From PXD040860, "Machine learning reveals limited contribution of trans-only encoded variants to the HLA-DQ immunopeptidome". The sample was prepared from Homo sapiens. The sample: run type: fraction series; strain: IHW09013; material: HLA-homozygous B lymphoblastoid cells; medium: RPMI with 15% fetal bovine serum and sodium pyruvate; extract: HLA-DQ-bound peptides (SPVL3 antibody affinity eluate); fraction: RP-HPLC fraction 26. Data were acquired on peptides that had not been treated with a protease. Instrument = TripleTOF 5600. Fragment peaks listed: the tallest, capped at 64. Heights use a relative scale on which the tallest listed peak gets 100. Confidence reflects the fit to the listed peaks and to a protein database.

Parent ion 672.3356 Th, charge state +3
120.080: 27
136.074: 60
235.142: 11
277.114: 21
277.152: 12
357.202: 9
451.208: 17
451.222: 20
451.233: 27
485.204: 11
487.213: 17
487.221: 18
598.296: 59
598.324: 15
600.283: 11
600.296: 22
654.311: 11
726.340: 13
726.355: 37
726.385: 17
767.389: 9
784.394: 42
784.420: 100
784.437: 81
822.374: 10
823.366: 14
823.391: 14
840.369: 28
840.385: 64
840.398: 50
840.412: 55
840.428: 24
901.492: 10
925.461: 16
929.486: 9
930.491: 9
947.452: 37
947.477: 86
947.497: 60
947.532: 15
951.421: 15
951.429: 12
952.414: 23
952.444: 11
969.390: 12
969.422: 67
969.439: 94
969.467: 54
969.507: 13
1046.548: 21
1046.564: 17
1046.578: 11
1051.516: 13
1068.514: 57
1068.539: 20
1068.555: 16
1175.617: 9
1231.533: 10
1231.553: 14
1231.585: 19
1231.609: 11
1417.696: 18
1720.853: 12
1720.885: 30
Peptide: KDENLALYVENQFREF [confident]
PTMs: none
Precursor error: +2.7 ppm
Share of listed intensity explained: 49%
Cleavages seen: 11 of 15
Order taken from the database: K1-N4, A6-L7
Ion assignments: 451.233 = y(3)+; 598.296 = y(4)+; 726.355 = y(5)+; 840.398 = y(6)+; 969.439 = y(7)+; 1068.514 = y(8)+; 1231.585 = y(9)+; 487.213 = b(4)+; 600.296 = b(5)+; 784.420 = b(7)+; 947.477 = b(8)+; 1046.548 = b(9)+; 1417.696 = b(12)+; 1720.853 = b(14)+; 925.461 = b(15)++; 277.114 = y(2)-H2O+; 822.374 = y(6)-H2O+; 823.366 = y(6)-NH3+; 951.429 = y(7)-H2O+; 952.414 = y(7)-NH3+; 654.311 = b(6)-NH3+; 767.389 = b(7)-NH3+; 929.486 = b(8)-H2O+; 277.152 = internal LY; 120.080 = immonium F; 136.074 = immonium Y; 930.491 = b(8)-H2O+ 13C; 952.444 = y(7)-H2O+ 13C